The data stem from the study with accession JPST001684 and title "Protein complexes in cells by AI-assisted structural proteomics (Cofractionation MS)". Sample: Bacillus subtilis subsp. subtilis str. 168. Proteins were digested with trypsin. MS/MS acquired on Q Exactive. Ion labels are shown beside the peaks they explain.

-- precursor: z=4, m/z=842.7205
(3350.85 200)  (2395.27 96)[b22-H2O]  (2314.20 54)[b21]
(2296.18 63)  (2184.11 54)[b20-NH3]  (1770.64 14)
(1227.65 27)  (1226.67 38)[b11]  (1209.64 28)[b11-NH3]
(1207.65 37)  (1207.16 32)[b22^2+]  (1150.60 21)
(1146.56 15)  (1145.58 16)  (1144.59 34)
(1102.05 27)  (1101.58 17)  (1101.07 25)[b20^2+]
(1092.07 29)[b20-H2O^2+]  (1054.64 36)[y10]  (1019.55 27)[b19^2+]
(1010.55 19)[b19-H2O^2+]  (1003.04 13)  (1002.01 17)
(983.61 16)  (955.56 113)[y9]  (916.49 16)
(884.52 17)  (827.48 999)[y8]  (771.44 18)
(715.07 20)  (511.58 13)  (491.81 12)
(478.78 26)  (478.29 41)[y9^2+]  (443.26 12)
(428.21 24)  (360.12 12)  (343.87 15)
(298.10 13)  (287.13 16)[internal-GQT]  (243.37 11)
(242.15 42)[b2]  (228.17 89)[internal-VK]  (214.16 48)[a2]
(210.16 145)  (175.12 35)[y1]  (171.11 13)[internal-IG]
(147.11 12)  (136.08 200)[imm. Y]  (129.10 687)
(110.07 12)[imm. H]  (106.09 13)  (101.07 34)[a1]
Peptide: QLVNHGHILVDGSRVDIPSYLVKPGQTIGVR
Probability: 0.90
Chemical formula: C150H247N45O43 | Backbone bonds with an ion: 8 of 30 | Measured neutral mass: 3366.853 Da | Stretches of unproven order: Q1-L2, V3-D11, G12-S19, P24-V30